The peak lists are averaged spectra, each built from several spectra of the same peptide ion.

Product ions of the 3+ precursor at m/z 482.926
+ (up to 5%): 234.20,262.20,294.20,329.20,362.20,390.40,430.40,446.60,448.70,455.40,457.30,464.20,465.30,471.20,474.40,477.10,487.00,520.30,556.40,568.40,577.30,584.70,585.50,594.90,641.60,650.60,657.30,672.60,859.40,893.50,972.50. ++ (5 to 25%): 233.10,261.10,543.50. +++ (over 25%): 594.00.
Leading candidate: FITLLSDHPEFK (confidence 99%)
Modified residues: none
Elemental formula: C69H103N15O19
Calculated mass: 1445.7555 Da
Matched intensity: 75%
Cleavages seen: 6 of 11
Source protein: Aspartate-semialdehyde dehydrogenase (hom2, P78780)
Position in protein: 19-30
Matched peaks:
233.10: a2
261.10: b2
294.20: y2
430.40: y7^2+
464.20: b8^2+
520.30: y4
543.50: y9^2+
568.40: b10-H2O^2+
594.00: y10^2+
650.60: y11^2+

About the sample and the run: This sample is of Schizosaccharomyces pombe origin. These are CID spectra. Fragment masses are of low resolution, good to about 0.5 m/z.